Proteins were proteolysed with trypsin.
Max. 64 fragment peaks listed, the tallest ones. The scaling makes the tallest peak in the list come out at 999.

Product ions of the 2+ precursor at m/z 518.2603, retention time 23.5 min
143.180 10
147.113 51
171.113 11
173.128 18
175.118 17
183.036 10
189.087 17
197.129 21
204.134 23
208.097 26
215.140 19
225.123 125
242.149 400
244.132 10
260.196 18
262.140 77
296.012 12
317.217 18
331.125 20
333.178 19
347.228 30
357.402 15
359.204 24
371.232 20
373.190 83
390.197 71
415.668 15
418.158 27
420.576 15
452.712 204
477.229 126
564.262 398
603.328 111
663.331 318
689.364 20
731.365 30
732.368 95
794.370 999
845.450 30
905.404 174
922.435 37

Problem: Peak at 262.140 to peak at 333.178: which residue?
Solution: Gap: 71.038 | Match: alanine (A) | Residue mass: 71.037

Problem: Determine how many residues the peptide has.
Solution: The peptide has 10 residues.

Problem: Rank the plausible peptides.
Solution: LQMVSSGADK
Probability correct: 0.99

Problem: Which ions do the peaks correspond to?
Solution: 147.11 [y1] | 225.12 [b2-NH3] | 242.15 [b2] | 244.13 [y2-H2O] | 262.14 [y2] | 331.13 [SGAD internal] | 333.18 [y3] | 373.19 [b3] | 390.20 [y4] | 452.71 [y9-H2O^2] | 477.23 [y5] | 564.26 [y6] | 663.33 [y7] | 794.37 [y8] | 905.40 [y9-NH3] | 922.44 [y9]